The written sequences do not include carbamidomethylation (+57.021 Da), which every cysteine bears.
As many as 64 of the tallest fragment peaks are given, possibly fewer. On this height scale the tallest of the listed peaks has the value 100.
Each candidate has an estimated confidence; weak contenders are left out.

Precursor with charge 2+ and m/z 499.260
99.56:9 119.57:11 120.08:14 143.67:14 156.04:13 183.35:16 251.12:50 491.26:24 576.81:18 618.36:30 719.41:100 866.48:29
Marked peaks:
719.41,y7
251.12,a2
618.36,y6
866.48,y8
120.08,imm. F
Sequence: MFTSLATAR
Est. probability: 90%
Mods: none; Formula: C43H72N12O13S; Theoretical neutral mass: 996.5063 Da; Share of listed intensity explained: 68%; From protein: DNA mismatch repair protein MutS (mutS, A0A0D8FYD8); Position in protein: 64-72; Precursor neutral mass: 996.505 Da

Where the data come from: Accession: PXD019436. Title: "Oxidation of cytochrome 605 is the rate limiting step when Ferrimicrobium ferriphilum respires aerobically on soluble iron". Organism: Ferrimicrobium acidiphilum DSM 19497. Recorded for this sample: strain: DSM 19497; material: cells. Protease used: trypsin. Instrument: Orbitrap Fusion (fragmentation by HCD).